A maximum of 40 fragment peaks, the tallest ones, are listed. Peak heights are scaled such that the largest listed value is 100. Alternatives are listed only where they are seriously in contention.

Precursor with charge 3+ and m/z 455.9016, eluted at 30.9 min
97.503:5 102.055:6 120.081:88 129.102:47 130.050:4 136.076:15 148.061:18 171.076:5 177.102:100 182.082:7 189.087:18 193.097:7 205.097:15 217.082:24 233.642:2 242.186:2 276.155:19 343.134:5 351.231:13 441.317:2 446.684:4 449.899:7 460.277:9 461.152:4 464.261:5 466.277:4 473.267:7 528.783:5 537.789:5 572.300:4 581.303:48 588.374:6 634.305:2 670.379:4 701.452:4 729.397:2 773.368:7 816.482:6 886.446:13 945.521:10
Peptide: GFSEEDLKAIKE
Certainty: 0.99
Not ruled out: none close
Monoisotopic mass: 1364.6824 Da; Explained intensity: 77%; Bonds covered: 9 of 11; Observed mass: 1364.683 Da; Residues whose order the peaks leave open: G1-F2, A9-I10
Ion assignments: a2 at 177.102; imm. F at 120.081; y10(2+) at 581.303; SE internal at 217.082; y2 at 276.155; SE-CO internal at 189.087; y1 at 148.061; b2 at 205.097; y6(2+) at 351.231; y8 at 945.521; y4 at 460.277; y8(2+) at 473.267; precursor-H2O(3+) at 449.899; y7 at 816.482; imm. E at 102.055; y5 at 588.374; y9-H2O(2+) at 528.783; y9(2+) at 537.789; y8-H2O(2+) at 464.261; SEED internal at 461.152; y10-H2O(2+) at 572.300; y6 at 701.452; y1-H2O at 130.050; LK internal at 242.186; KAIK internal at 441.317

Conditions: Recorded for this sample: organism: Tityus metuendus; material: crude soluble venom; extract: multi-enzymatic limited digestion (trypsin, Glu-C, chymotrypsin); method: nanoLC-MS/MS, Q Exactive Plus, positive mode, DDA Top12. Peptide fragmentation: HCD.